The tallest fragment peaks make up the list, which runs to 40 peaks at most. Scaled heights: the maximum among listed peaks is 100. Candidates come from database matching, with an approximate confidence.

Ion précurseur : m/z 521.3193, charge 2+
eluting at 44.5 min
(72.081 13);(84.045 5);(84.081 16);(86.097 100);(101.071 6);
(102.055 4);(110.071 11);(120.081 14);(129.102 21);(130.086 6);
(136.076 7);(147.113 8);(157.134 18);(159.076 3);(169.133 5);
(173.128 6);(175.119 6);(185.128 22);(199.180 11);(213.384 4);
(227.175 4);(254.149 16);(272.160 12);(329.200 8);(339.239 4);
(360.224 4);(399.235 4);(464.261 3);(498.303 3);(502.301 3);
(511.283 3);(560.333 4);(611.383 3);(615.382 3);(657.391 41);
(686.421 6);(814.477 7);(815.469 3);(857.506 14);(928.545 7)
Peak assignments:
- 72.081: immonium V
- 84.081: immonium K-NH3
- 86.097: immonium L/I
- 129.102: y1-H2O
- 130.086: y1-NH3
- 147.113: y1
- 157.134: a2
- 159.076: int. AS
- 185.128: b2
- 254.149: b3-H2O
- 272.160: b3
- 329.200: y7²⁺
- 360.224: y4
- 511.283: int. PSIGGV
- 657.391: y7
- 857.506: y9
- 928.545: y10
Best candidate: IASLPSIGGVK (99%)
Mods: none; Calculated monoisotopic mass: 1040.6230 Da; Error: +1.0 ppm; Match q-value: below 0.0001

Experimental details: Taxon: Maribacter sp. MAR_2009_72. Sample details: strain: MAR_2009_72 (DSM 29384); material: cells; medium: HaHa_100V with 0.3 g/L casamino acids; treatment: galactose; dose: 2 g/L; time: harvest at OD600 0.25. Peptides were generated by digestion with trypsin. The measurements used Q Exactive HF as the mass spectrometer and HCD for fragmentation.